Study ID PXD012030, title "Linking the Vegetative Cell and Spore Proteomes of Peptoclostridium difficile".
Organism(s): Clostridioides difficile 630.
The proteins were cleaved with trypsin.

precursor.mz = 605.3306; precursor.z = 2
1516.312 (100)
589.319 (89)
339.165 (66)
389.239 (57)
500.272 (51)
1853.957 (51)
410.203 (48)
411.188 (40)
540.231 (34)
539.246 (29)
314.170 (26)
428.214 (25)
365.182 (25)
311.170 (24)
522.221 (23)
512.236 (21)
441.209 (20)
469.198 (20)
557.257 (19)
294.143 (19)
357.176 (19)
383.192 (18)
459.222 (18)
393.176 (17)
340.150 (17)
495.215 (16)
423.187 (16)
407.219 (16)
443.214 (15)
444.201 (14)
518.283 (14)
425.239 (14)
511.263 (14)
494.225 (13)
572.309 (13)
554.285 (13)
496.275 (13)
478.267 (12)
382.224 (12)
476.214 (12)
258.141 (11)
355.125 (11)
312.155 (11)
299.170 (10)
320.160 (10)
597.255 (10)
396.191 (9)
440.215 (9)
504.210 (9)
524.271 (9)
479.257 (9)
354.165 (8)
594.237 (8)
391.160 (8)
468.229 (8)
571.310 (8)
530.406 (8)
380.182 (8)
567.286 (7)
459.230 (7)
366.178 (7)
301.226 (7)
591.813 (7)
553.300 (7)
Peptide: KEIGYLSGNTK
Confidence in the match: 0.40
Close rivals: LSQLDTYKNK (prob. 0.20)
Ions assigned (best match): b2 = 258.141, y7-17^2+ = 383.192